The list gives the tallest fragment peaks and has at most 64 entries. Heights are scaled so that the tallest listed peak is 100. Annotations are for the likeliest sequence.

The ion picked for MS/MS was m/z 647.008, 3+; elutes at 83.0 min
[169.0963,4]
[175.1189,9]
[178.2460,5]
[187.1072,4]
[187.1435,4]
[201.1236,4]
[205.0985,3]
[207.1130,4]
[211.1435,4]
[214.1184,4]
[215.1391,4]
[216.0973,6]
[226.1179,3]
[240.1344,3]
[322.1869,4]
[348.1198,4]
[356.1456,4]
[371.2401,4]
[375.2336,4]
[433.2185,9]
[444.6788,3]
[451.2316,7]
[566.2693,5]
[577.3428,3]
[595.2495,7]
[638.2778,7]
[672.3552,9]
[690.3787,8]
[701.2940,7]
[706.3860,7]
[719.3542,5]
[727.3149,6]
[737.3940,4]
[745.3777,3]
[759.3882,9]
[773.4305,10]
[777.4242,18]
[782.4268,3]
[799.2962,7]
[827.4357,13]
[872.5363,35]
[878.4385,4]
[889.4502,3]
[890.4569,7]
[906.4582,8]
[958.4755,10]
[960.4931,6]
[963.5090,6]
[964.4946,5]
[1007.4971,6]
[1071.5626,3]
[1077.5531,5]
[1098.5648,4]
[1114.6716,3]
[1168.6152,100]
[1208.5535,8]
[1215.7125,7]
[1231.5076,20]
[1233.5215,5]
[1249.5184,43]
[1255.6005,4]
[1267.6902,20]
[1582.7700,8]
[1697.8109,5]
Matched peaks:
1168.6152  y10
1267.6902  y11
827.4357  y7
958.4755  y8
175.1189  y1
690.3787  y6
890.4569  y18-NH3^2+
216.0973  int. AGS
375.2336  y3
214.1184  b3
782.4268  y15-H2O^2+
1071.5626  y9
Suggested sequence: AAAGSGASVVPLMHSLDSIR - high, 90%
Mods: none
Formula: C82H139N25O27S
Theoretical neutral mass: 1937.9993 Da
Matched intensity: 34%
Measured neutral mass: 1938.002 Da
Probably co-isolated: MTDLDSATVTFSPEEVAK/3 at m/z 647.64, with b3 348.1198, y6 672.3552, y7 759.3882, y8 906.4582, y9 1007.4971

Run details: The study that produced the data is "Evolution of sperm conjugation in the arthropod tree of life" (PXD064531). Cleaved with trypsin. Instrument for these spectra: Orbitrap Fusion Lumos.